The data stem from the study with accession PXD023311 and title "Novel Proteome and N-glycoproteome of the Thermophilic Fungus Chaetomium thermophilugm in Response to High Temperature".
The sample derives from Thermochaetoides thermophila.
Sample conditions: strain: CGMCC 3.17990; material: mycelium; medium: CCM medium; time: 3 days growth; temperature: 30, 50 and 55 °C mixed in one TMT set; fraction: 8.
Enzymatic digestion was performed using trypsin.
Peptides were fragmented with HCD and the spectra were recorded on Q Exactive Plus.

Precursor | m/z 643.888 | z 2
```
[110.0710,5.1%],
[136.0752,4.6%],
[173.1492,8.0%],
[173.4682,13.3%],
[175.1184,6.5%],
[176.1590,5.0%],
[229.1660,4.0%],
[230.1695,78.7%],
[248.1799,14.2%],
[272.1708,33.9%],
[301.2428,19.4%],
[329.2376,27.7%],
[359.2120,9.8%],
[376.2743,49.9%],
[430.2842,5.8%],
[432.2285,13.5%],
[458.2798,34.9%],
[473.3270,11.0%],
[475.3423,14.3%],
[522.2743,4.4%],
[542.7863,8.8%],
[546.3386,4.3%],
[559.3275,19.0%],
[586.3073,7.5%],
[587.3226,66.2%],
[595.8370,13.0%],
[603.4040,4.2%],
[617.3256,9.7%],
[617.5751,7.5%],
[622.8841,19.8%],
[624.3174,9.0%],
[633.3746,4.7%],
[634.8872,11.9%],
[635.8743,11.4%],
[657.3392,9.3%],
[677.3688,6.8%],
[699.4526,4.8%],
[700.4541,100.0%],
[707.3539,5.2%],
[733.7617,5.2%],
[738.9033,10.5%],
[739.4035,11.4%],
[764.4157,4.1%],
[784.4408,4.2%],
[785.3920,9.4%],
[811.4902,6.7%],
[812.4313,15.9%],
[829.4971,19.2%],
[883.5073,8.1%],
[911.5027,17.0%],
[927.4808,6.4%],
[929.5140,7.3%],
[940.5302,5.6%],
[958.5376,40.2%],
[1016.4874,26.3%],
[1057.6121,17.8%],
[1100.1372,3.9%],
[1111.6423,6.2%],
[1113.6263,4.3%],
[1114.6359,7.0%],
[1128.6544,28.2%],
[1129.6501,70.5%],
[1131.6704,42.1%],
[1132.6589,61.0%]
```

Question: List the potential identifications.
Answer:
- (tmt)-VEEPQVK(tmt) (prob. 0.99)

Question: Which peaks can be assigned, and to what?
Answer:
  700.4541 y4
  230.1695 intact tag
  587.3226 b3
  376.2743 y1
  958.5376 y6
  458.2798 b2
  329.2376 b1
  301.2428 a1
  829.4971 y5
  559.3275 a3
  911.5027 b6
  812.4313 b5
  475.3423 y2
  634.8872 prec-18^2
  883.5073 a6
  811.4902 y5-18
  430.2842 a2
  940.5302 y6-18
  784.4408 a5
  603.4040 y3

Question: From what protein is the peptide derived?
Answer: Putative GATA zinc finger protein (CTHT_0039030, G0S3V6, Chaetomium thermophilum), residues 635 to 641.